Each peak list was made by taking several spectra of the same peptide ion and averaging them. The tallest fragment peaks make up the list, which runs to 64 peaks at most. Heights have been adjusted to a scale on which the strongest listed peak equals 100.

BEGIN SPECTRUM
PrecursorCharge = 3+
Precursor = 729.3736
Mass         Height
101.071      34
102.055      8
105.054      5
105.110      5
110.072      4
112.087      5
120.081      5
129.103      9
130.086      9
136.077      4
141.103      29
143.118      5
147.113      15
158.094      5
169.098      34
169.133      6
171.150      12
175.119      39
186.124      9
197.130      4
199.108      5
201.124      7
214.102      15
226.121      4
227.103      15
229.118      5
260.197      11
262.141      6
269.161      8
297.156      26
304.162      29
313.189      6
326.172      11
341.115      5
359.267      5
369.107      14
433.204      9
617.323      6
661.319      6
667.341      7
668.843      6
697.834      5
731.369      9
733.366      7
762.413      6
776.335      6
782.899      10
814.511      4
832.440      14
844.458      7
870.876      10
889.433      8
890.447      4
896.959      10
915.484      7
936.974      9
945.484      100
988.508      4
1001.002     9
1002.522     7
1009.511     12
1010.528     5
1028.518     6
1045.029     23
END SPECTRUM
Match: PAQPEVVEALQSALNALEER, carrying a sodium ion in place of a proton (+21.982 Da) at an undetermined site
Estimated probability: 99%
Taxon: Escherichia coli
Fragment ions: 175.119 y1; 304.162 y2; 433.204 y3; 617.323 y5; 731.369 y6; 844.458 y7; 915.484 y8; 1002.522 y9; 733.366 y13^2; 782.899 y14^2; 832.440 y15^2; 896.959 y16^2; 945.484 y17^2; 1009.511 y18^2; 1045.029 y19^2; 169.098 b2; 297.156 b3; 158.094 y1-NH3; 936.974 y17-NH3^2; 1001.002 y18-NH3^2; 141.103 a2; 269.161 a3; 199.108 PE-CO internal; 201.124 EV-CO internal; 226.121 QP internal; 227.103 PE internal; 229.118 EV internal; 313.189 ALQ internal; 326.172 PEV internal; 101.071 immonium Q; 102.055 immonium E; 112.087 immonium R-NH3

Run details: The sample was obtained from Escherichia coli. Peptide fragmentation: HCD.